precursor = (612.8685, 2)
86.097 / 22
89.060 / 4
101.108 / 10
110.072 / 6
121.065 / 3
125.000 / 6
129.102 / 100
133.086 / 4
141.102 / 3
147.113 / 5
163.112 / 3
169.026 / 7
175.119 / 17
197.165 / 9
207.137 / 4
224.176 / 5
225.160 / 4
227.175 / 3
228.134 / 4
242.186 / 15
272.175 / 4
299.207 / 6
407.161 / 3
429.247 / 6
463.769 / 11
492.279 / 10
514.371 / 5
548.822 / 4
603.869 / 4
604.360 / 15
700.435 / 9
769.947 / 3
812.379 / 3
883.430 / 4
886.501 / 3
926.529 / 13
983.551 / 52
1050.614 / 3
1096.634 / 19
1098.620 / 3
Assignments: y1 +R at 175.119; y4 +LLI at 514.371; y6 +GE at 700.435; y8 +PE at 926.529; y8^2 at 463.769; y9 +G at 983.551; y9^2 at 492.279; y10 +L at 1096.634; y10^2 at 548.822; b2 +KL at 242.186; b3 +G at 299.207; b10 at 1050.614; b2-H2O at 224.176; b2-NH3 at 225.160; a1 at 101.108; precursor-H2O^2 at 603.869; precursor-NH3^2 at 604.360; int LL at 227.175; immonium L/I at 86.097
Candidate peptides:
  KLGPEGELLIR | very strong, 99%
Modifications: none
Monoisotopic mass: 1223.7238 Da
Mass error: -1.1 ppm
Protein match: Neutral amino acid transporter B(0) (SLC1A5, Q15758)
Protein positions: 247-257
Precursor neutral mass: 1223.722 Da

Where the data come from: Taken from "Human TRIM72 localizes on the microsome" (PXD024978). Sample from Homo sapiens. Recorded for this sample: strain: HEK293T; material: TRIM72-bound microvesicle fraction (size exclusion chromatography); genotype: overexpression of 2xStrep-tagged human TRIM72; time: 48 h after transfection; extract: streptactin affinity purification and size exclusion fraction, FASP digest. Protease: trypsin. The mass spectrometer used was Q Exactive, with HCD as the fragmentation method.